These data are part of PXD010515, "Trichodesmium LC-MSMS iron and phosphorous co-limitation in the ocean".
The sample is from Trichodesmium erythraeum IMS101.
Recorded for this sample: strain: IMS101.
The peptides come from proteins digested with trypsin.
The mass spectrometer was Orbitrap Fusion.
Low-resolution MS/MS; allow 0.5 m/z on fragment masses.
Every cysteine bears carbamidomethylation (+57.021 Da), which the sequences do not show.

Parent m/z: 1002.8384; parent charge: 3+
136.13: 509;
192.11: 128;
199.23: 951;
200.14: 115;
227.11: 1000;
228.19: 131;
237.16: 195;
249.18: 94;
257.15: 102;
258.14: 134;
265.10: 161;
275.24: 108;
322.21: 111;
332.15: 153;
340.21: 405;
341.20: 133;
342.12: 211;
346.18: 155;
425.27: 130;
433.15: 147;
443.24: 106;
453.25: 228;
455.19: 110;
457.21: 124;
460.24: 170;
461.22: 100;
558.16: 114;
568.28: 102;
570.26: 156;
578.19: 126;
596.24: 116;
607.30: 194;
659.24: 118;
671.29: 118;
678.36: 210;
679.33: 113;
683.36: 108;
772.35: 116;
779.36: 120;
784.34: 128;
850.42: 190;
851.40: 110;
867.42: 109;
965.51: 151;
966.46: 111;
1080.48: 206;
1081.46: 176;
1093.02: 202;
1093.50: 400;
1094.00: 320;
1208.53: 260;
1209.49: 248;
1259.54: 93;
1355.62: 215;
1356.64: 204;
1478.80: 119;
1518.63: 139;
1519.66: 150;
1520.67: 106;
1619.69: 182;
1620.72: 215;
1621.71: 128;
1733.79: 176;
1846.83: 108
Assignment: ILYTTDDPEILLTYFKDDATAFNAQK - secure
Elemental formula: C138H208N30O45 | Precursor error: +0.8 ppm | Share of listed intensity explained: 57% | Backbone bonds with an ion: 15 of 25 | From protein: Phosphoribosylaminoimidazole-succinocarboxamide synthase (purC, Q10VV0) | Protein positions: 14-39 | Protein's organism: Trichodesmium erythraeum | Observed mass: 3005.493 Da
Explained peaks:
| m/z | ion |
|---|---|
| 227.11 | b2 |
| 199.23 | a2 |
| 136.13 | imm(Y) |
| 1093.50 | y19²⁺ |
| 1208.53 | y11 |
| 1209.49 | y11 iso1 |
| 1355.62 | y12 |
| 1620.72 | y14 iso1 |
| 678.36 | y6 |
| 1080.48 | y10 |
| 1356.64 | y12 iso1 |
| 607.30 | y5 |
| 850.42 | y8 |
| 1619.69 | y14 |
| 1081.46 | y10 iso1 |
| 460.24 | y4 |
| 346.18 | y3 |
| 965.51 | y9 |
| 1519.66 | y13 iso1 |
| 1518.63 | y13 |
| 258.14 | y2-NH3 |
| 779.36 | y7 |
| 679.33 | y6 iso1 |
| 966.46 | y9 iso1 |
| 851.40 | y8 iso1 |
| 867.42 | y15²⁺ or y23-H2O³⁺ |
| 275.24 | y2 |
| 443.24 | y4-NH3 |
| 257.15 | y2-H2O |